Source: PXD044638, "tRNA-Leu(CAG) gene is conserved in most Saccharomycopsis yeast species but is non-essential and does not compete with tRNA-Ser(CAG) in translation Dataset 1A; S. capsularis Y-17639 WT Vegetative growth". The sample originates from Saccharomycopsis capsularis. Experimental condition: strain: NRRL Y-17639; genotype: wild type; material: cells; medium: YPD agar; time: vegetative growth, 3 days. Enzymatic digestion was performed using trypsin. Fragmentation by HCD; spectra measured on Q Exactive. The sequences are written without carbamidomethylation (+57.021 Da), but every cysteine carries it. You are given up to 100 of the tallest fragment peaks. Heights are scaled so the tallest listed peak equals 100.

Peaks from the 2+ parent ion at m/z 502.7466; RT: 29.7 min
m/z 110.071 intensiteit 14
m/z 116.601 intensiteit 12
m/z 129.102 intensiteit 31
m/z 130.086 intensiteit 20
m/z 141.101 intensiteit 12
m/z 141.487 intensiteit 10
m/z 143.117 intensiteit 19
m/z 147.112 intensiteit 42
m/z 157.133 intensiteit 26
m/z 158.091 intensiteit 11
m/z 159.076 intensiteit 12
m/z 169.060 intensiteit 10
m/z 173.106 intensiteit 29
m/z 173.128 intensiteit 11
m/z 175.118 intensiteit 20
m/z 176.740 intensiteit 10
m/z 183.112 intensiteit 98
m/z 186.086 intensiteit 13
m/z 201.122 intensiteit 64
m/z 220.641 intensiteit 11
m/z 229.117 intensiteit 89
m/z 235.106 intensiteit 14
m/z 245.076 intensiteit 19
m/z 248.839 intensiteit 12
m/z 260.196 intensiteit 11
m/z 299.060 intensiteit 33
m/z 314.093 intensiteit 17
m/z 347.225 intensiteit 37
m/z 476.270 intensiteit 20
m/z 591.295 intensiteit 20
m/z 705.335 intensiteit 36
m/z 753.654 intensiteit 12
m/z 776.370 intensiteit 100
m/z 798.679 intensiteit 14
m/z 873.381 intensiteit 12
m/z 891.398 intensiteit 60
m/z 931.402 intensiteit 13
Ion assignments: y(1)+ 147.112, y(2)+ 260.196, y(3)+ 347.225, y(4)+ 476.270, y(5)+ 591.295, y(6)+ 705.335, y(7)+ 776.370, y(8)+ 891.398, b(2)+ 229.117, y(1)-H2O+ 129.102, y(1)-NH3+ 130.086, y(8)-H2O+ 873.381, a(2)+ 201.122, int. AN-CO 158.091, int. AN 186.086, int. DE 245.076
Best hit: LDANDESLK
Conf.: very high, 99%
Alternatives: none close
Chemical formula: C41H69N11O18
Theoretical neutral mass: 1003.4822 Da
Precursor error: -3.5 ppm
Matched intensity: 59%
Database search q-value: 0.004
Source protein: Rdi1 protein (DASC09_060240, A0AAV5QVQ5)
Location: 29-37
Order not shown by the fragments: none